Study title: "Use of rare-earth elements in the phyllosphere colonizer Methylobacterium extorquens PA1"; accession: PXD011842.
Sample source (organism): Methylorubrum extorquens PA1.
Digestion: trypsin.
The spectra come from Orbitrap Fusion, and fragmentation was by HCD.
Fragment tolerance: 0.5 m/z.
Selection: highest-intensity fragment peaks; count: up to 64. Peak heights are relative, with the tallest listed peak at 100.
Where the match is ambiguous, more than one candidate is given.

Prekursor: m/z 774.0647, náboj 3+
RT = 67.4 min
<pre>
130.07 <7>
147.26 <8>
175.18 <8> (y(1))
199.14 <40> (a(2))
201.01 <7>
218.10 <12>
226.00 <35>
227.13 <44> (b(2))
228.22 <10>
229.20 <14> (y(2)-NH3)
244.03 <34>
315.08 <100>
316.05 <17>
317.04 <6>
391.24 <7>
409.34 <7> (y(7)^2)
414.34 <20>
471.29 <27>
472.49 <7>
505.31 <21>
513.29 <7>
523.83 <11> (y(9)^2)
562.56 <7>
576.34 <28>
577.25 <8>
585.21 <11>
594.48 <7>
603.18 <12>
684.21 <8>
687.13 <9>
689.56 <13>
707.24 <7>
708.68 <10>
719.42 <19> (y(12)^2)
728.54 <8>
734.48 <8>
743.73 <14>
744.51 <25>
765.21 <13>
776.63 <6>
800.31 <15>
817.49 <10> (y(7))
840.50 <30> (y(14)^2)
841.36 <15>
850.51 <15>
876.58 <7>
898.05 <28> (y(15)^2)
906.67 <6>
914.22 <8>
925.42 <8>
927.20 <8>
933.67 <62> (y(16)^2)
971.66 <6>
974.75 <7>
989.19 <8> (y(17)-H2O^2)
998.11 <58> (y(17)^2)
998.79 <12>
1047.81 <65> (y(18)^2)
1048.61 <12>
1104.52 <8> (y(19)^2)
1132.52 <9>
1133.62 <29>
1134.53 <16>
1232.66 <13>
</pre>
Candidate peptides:
1. LLVEADELIYDNDRNTVTAR (prob. 99%)
Elemental formula: C99H162N28O36 | Monoisotopic mass: 2319.1707 Da | Backbone bonds with an ion: 10 of 19 | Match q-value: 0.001 | Residues the ladder does not order: E7-L8, I9-D11, N12-D13, R14-A19